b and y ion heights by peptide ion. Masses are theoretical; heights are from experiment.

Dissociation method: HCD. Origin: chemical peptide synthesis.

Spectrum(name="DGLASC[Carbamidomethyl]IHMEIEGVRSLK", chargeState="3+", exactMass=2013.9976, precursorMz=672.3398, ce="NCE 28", ms2={147.113: (18, "y1"), 173.056: (6, "b2"), 260.197: (7, "y2"), 286.140: (34, "b3"), 357.177: (5, "b4"), 581.318: (6, "y10^2"), 649.848: (19, "y11^2"), 659.420: (5, "y6"), 706.390: (9, "y12^2"), 786.405: (13, "y13^2"), 788.462: (5, "y7"), 829.921: (68, "y14^2"), 865.440: (100, "y15^2"), 878.411: (34, "b16^2"), 921.982: (9, "y16^2"), 934.953: (5, "b17^2"), 1161.630: (7, "y10")})

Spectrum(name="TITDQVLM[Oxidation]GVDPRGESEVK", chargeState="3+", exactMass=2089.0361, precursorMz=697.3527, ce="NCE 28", ms2={147.113: (9, "y1"), 215.139: (35, "b2"), 246.181: (13, "y2"), 316.187: (10, "b3"), 451.241: (63, "y8^2"), 462.256: (2, "y4"), 508.754: (2, "y9^2"), 558.288: (2, "y10^2"), 559.272: (3, "b5"), 586.799: (11, "y11^2"), 648.320: (2, "y6"), 658.341: (2, "b6"), 660.317: (17, "y12^2"), 716.859: (41, "y13^2"), 766.393: (18, "y14^2"), 830.422: (13, "y15^2"), 887.936: (20, "y16^2"), 901.474: (50, "y8"), 918.460: (3, "b8"), 938.459: (100, "y17^2"), 1172.591: (6, "y11")})

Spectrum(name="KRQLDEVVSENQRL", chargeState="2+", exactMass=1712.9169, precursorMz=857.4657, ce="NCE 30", ms2={285.203: (15, "b2"), 413.262: (4, "b3"), 416.262: (4, "y3"), 526.346: (4, "b4"), 530.305: (22, "y4"), 641.373: (100, "b5"), 659.347: (4, "y5"), 713.868: (4, "b12^2"), 746.379: (9, "y6"), 770.416: (16, "b6"), 791.918: (36, "b13^2"), 793.418: (14, "y13^2"), 845.448: (11, "y7"), 869.484: (7, "b7"), 944.516: (16, "y8"), 968.552: (11, "b8"), 1055.584: (4, "b9"), 1073.559: (62, "y9"), 1184.627: (13, "b10"), 1188.585: (7, "y10"), 1301.670: (6, "y11"), 1429.728: (5, "y12")})

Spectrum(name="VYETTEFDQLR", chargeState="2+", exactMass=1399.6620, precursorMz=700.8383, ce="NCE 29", ms2={175.119: (86, "y1"), 263.139: (67, "b2"), 392.182: (24, "b3"), 416.262: (25, "y3"), 531.289: (19, "y4"), 678.357: (74, "y5"), 807.400: (50, "y6"), 908.447: (79, "y7"), 1009.495: (100, "y8"), 1138.537: (83, "y9")})

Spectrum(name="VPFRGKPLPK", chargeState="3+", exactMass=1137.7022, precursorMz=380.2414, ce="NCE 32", ms2={147.113: (17, "y1"), 197.128: (2, "b2"), 227.655: (7, "y4^2"), 244.166: (100, "y2"), 343.211: (1, "b6^2"), 357.250: (3, "y3"), 391.737: (1, "b7^2"), 398.264: (1, "y7^2"), 448.279: (1, "b8^2"), 454.302: (7, "y4"), 471.798: (21, "y8^2"), 500.298: (1, "b4"), 520.324: (83, "y9^2"), 582.397: (1, "y5"), 639.419: (2, "y6"), 685.414: (1, "b6"), 795.520: (1, "y7"), 895.551: (1, "b8"), 942.588: (1, "y8")})